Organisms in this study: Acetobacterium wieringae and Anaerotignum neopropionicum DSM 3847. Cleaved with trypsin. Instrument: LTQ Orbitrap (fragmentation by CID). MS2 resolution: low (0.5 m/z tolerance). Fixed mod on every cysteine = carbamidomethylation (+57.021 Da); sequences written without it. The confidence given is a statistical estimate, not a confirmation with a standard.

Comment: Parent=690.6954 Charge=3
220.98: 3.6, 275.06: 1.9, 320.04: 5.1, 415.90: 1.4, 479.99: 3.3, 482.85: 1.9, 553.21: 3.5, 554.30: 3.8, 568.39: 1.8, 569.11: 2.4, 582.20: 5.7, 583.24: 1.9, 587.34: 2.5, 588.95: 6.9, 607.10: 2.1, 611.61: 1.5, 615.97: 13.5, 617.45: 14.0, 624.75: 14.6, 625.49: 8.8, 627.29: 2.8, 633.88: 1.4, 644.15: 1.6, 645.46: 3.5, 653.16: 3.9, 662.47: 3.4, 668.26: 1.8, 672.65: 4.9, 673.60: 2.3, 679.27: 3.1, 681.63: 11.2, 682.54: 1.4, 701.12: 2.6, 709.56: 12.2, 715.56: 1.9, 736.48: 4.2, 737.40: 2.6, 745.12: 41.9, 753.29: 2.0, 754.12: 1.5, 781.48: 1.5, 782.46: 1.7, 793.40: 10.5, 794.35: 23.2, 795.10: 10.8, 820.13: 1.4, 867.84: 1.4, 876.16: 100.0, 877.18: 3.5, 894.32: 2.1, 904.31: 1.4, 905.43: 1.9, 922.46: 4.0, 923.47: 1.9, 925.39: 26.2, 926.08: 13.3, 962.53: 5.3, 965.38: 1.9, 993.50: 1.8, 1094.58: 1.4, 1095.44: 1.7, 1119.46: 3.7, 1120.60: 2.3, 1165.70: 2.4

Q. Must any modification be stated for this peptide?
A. Yes, the peptide has oxidation on M10.

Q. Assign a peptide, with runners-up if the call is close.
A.
* GYVYVAQIAM[Oxidation]GADKNQVVK [99%]

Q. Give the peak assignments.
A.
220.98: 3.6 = b2, 275.06: 1.9 = ?, 320.04: 5.1 = b3, 415.90: 1.4 = ?, 479.99: 3.3 = y9++, 482.85: 1.9 = ?, 553.21: 3.5 = y10++, 554.30: 3.8 = ?, 568.39: 1.8 = ?, 569.11: 2.4 = ?, 582.20: 5.7 = b5, 583.24: 1.9 = b5 iso1, 587.34: 2.5 = y5, 588.95: 6.9 = y11++, 607.10: 2.1 = ?, 611.61: 1.5 = ?, 615.97: 13.5 = ?, 617.45: 14.0 = y17+++, 624.75: 14.6 = ?, 625.49: 8.8 = ?, 627.29: 2.8 = ?, 633.88: 1.4 = ?, 644.15: 1.6 = ?, 645.46: 3.5 = y12++, 653.16: 3.9 = b6, 662.47: 3.4 = ?, 668.26: 1.8 = ?, 672.65: 4.9 = ?, 673.60: 2.3 = ?, 679.27: 3.1 = ?, 681.63: 11.2 = ?, 682.54: 1.4 = ?, 701.12: 2.6 = ?, 709.56: 12.2 = y13++, 715.56: 1.9 = ?, 736.48: 4.2 = ?, 737.40: 2.6 = ?, 745.12: 41.9 = y14++, 753.29: 2.0 = a7, 754.12: 1.5 = ?, 781.48: 1.5 = ?, 782.46: 1.7 = ?, 793.40: 10.5 = ?, 794.35: 23.2 = y15++, 795.10: 10.8 = ?, 820.13: 1.4 = ?, 867.84: 1.4 = ?, 876.16: 100.0 = y16++, 877.18: 3.5 = ?, 894.32: 2.1 = b8, 904.31: 1.4 = ?, 905.43: 1.9 = ?, 922.46: 4.0 = ?, 923.47: 1.9 = ?, 925.39: 26.2 = y17++, 926.08: 13.3 = ?, 962.53: 5.3 = b18++, 965.38: 1.9 = ?, 993.50: 1.8 = ?, 1094.58: 1.4 = ?, 1095.44: 1.7 = ?, 1119.46: 3.7 = ?, 1120.60: 2.3 = ?, 1165.70: 2.4 = ?

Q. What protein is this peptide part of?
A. Pyruvate:ferredoxin oxidoreductase (nifJ_3, A0A136WEC6, Anaerotignum neopropionicum), residues 1039 to 1057.

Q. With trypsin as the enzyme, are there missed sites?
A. Missed cleavage count: 1; located after K14.

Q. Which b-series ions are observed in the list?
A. b2, b3, b5, b6, b8 and b18.